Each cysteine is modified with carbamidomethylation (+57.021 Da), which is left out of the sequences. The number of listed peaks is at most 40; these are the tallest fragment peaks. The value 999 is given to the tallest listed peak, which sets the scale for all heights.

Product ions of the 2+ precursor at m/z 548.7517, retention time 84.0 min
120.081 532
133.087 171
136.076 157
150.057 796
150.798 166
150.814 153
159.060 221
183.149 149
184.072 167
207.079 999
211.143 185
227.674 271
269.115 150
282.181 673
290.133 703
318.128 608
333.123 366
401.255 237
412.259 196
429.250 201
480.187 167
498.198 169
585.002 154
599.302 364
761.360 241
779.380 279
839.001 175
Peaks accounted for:
150.057: y(1)
207.079: y(2)
498.198: y(5)
779.380: y(8)
318.128: b(2)
599.302: b(5)
333.123: y(4)-H2O
480.187: y(5)-H2O
761.360: y(8)-H2O
290.133: a(2)
183.149: int. PL-CO
211.143: int. PL
282.181: int. PLA
429.250: int. PLAF
120.081: immonium F
First choice: MWPLAFGSGM
Confidence: 0.70
Other possibilities: another sequence or form, 0.30
Measured neutral mass: 1095.489 Da

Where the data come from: Species of origin: Homo sapiens. Recorded for this sample: material: colon biopsy tissue; clinical group: severe ulcerative colitis; treatment: none (no infliximab history). The sample was digested using trypsin. Spectra from Orbitrap Exploris 480, fragmentation method HCD.